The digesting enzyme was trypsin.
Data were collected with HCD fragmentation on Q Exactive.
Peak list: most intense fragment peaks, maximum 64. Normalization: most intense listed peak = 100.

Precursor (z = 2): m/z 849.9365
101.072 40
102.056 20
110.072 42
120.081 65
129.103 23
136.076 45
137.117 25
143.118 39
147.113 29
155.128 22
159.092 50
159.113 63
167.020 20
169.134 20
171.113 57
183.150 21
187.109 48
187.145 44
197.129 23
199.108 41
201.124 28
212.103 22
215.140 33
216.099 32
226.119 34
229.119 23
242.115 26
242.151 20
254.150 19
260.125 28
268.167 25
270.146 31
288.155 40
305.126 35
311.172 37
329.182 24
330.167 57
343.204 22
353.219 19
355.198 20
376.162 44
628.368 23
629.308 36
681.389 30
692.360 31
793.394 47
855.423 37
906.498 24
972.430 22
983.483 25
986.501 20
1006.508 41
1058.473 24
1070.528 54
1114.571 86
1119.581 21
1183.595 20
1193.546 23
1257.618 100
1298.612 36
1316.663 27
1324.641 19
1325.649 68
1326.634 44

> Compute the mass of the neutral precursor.
Neutral mass = 2 × (m/z − 1.00728) = 1697.858 Da.

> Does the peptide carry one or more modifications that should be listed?
Yes - oxidation on M11.

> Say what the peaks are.
m/z 101.072: Q immonium
m/z 129.103: y1-H2O+
m/z 136.076: Y immonium
m/z 147.113: y1+
m/z 159.113: a2+
m/z 187.109: b2+
m/z 270.146: b3-H2O+
m/z 288.155: b3+
m/z 311.172: int(LSQ-H2O)
m/z 329.182: int(LSQ)
m/z 330.167: int(TLD)
m/z 628.368: y6-CH4SO+
m/z 692.360: y6+
m/z 855.423: y7+
m/z 983.483: y8+
m/z 1070.528: y9+
m/z 1183.595: y10+
m/z 1298.612: y11+

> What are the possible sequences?
SVTLDLSQYAM[Oxidation]DIVK (confidence 99%)